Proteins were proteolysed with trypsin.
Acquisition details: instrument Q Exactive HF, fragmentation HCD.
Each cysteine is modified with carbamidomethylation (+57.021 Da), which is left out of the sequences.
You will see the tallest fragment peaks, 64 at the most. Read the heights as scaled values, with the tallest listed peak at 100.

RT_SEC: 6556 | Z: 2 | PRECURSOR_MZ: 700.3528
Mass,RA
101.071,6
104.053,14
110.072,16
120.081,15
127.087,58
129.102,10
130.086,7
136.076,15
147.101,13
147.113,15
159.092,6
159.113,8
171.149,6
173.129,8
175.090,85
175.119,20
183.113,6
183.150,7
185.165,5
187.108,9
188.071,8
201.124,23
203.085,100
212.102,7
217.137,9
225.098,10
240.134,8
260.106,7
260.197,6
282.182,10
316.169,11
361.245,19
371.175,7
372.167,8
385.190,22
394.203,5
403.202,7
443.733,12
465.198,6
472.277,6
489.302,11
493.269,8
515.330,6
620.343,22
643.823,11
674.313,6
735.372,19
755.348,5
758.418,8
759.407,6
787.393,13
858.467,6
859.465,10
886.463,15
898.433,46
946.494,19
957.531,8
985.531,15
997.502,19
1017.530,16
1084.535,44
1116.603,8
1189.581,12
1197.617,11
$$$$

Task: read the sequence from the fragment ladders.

The precursor appears at m/z 700.3528 with charge 2+; its neutral mass is 1398.691 Da.

y series, read from the C-terminus, beginning at water plus a proton (19.018):
y1 147.113: +128.095 = K
y2 260.197: +113.084 = L/I
y3 361.245: +101.048 = T
y4 489.302: +128.057 = Q
y5 620.343: +131.041 = M
y6 735.372: +115.029 = D
y7 898.433: +163.061 = Y
y8 997.502: +99.069 = V
y9 1084.535: +87.033 = S
y10 1197.617: +113.082 = L/I
From the final y ion to the full peptide (MH+): 202.08 = a gap consistent with A + M, or T + T

b ladder from the N-terminus, baseline proton = 1.007:
b2 203.085: +202.078 = a gap consistent with A + M, or D + S, or T + T
b3 316.169: +113.084 = L/I
b4 403.202: +87.033 = S

Result: {202.078}LSVYDMQTLK, incomplete where a mass is shown. L stands for leucine or isoleucine, which have the same mass.

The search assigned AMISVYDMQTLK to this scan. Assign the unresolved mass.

AM accounts for the 202.078 gap (calc. 202.078).
Calculated mass 1398.689 Da; observed 1398.691 Da.

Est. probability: 99%
Marked peaks:
mz,ion
147.11,y1
260.20,y2
361.25,y3
489.30,y4
620.34,y5
735.37,y6
898.43,y7
997.50,y8
1084.54,y9
1197.62,y10
203.09,b2
316.17,b3
403.20,b4
129.10,y1-H2O
130.09,y1-NH3
472.28,y4-NH3
385.19,b4-H2O
175.09,a2
159.11,int(SV-CO)
173.13,int(IS-CO)
183.11,int(IS-H2O)
187.11,int(SV)
201.12,int(IS)
260.11,int(MQ)
465.20,int(SVYD)
101.07,imm Q
104.05,imm M
136.08,imm Y